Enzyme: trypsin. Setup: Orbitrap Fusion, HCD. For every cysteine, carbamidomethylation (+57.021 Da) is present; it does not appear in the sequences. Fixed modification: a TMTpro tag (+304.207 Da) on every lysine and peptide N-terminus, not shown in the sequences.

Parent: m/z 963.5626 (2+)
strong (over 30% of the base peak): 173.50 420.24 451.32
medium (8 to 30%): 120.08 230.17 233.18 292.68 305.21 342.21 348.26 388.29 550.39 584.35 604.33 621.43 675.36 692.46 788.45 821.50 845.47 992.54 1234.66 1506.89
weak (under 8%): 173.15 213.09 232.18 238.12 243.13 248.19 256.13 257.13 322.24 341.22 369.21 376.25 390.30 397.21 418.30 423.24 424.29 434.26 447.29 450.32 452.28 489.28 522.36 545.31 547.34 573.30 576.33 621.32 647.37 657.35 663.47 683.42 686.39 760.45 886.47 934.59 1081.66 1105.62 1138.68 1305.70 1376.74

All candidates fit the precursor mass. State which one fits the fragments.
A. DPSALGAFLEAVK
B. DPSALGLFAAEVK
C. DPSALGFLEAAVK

C; DPSALGFLEAAVK.

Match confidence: very high, 99%
What each peak is: b1 = 420.24 | y1 = 451.32 | intact tag = 305.21 | y2 = 550.39 | b4 = 675.36 | y4 = 692.46 | b7 = 992.54 | y3 = 621.43 | b5 = 788.45 | immonium F = 120.08 | b6 = 845.47 | b3 = 604.33 | b9 = 1234.66 | y12 = 1506.89 | y5 = 821.50 | a4 = 647.37 | int(PSA) = 256.13 | b8 = 1105.62 | y8 = 1138.68 | b10 = 1305.70 | int(PSAL) = 369.21 | a5 = 760.45 | int(PSALGF) = 573.30 | y6 = 934.59 | int(LE) = 243.13 | b11 = 1376.74 | int(PSA-18) = 238.12 | b4-18 = 657.35 | y7 = 1081.66 | a3 = 576.33